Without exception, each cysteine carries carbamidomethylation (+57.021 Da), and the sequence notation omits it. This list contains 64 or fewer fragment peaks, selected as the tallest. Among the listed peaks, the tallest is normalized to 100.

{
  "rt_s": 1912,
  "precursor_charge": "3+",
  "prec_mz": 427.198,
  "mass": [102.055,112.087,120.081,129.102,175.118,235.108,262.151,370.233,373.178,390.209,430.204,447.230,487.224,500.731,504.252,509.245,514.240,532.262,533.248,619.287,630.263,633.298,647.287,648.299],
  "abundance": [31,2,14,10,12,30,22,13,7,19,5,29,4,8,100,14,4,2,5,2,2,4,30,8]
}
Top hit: DFRNNEGGQSR, probability 99%
PTMs: none
Molecular formula: C50H78N20O20
Share of listed intensity explained: 91%
From protein: Basic-amino-acid specific porin OprD (oprD, Q88NK1)
Location: 50-60
What each peak is: y1 (175.12), y2 (262.15), y3 (390.21), y4 (447.23), y5 (504.25), y6 (633.30), y9²⁺ (509.25), b4 (533.25), b5 (647.29), y3-NH3 (373.18), y4-NH3 (430.20), y5-NH3 (487.22), y9-NH3²⁺ (500.73), b5-NH3 (630.26), a2 (235.11), internal RNNE (514.24), internal FRNN (532.26), Imm-E (102.06), Imm-R-NH3 (112.09), Imm-F (120.08)

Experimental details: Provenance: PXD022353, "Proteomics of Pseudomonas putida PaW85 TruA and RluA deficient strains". The biological material was derived from Pseudomonas putida KT2440. Sample conditions: strain: PaW85 (KT2440 isogenic); material: whole cells; genotype: wild type; medium: M9 glucose + casamino acids; time: mid-log phase. The protein sample was treated with trypsin for digestion. Acquired on LTQ Orbitrap XL.